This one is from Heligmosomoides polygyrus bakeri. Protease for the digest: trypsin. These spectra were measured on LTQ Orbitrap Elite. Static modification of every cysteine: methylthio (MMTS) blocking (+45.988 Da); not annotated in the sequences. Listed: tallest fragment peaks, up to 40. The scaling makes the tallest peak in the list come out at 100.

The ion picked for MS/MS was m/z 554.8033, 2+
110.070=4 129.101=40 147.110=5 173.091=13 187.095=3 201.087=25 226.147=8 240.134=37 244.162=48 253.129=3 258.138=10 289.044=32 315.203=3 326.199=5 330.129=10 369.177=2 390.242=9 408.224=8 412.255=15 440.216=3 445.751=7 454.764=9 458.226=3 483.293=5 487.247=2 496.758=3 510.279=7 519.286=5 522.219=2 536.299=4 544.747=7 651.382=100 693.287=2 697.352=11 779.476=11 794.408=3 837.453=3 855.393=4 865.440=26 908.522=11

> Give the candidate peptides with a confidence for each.
AEEKPAAPAPK
Est. probability: 99%
Lower-ranked matches: nothing close

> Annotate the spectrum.
y3 +APK 315.203
y4 +P 412.255
y5 +A 483.293
y7 +PA 651.382
y7++ 326.199
y8 +K 779.476
y8++ 390.242
y9 +E 908.522
y9++ 454.764
y10++ +E 519.286
b2 +AE 201.087
b3 +E 330.129
b4 +K 458.226
b7 +PAA 697.352
b8 +P 794.408
b9 +A 865.440
y1-H2O 129.101
y10-H2O++ 510.279
b4-H2O 440.216
a2 173.091
int PAA 240.134
int PAAPA 408.224

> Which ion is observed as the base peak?
m/z 651.382 corresponds to y7, i.e. the last 7 residues (PAAPAPK), charge 1+.